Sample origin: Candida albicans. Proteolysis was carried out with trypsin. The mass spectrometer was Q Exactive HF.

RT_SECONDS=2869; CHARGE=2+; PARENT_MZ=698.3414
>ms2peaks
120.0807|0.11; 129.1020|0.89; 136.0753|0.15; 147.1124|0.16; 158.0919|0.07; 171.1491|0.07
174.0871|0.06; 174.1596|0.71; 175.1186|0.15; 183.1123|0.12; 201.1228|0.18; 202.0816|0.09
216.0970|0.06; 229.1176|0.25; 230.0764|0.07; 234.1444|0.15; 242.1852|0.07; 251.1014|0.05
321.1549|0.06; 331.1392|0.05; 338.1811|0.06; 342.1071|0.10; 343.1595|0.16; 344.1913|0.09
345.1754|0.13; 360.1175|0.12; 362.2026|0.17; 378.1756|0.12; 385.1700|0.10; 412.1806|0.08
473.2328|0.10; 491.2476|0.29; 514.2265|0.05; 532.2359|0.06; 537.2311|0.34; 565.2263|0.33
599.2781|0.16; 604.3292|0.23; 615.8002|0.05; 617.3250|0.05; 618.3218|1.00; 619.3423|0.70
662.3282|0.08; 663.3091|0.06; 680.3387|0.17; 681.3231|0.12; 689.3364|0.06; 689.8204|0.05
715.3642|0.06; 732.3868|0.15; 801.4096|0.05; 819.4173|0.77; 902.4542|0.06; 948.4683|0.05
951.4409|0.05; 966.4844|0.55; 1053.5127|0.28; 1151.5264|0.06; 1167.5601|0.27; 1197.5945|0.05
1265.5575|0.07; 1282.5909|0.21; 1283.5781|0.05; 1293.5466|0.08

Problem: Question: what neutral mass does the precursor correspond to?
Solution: Neutral mass: 1394.668 Da; formula: (m/z − 1.00728) × 2.

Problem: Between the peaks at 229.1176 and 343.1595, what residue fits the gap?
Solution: Observed 114.0419, residue mass 114.0429, matched to asparagine (N).

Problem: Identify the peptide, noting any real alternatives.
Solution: LDNSFSQLEQSK
Confidence: confident
Lower-ranked matches: none found

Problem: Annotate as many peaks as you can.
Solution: 129.10 [y1-H2O] | 819.42 [y7] | 966.48 [y8] | 491.25 [y4] | 1053.51 [y9] | 1167.56 [y10] | 229.12 [b2] | 604.33 [y5] | 1282.59 [y11] | 201.12 [a2] | 362.20 [y3] | 147.11 [y1] | 343.16 [b3] | 732.39 [y6] | 234.14 [y2] | 345.18 [y3-NH3] | 120.08 [immonium F] | 473.23 [y4-H2O] | 202.08 [NS internal] | 344.19 [y3-H2O] | 412.18 [b4-H2O] | 230.08 [DN internal] | 1265.56 [y11-NH3] | 216.10 [SQ internal] | 715.36 [y6-NH3] | 174.09 [NS-CO internal] | 689.34 [p-H2O++] | 689.82 [p-NH3++] | 801.41 [y7-H2O] | 948.47 [y8-H2O]

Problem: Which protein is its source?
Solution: Nicotinamide-nucleotide adenylyltransferase (CAALFM_C113270WA, Q5AL24), residues 198 to 209.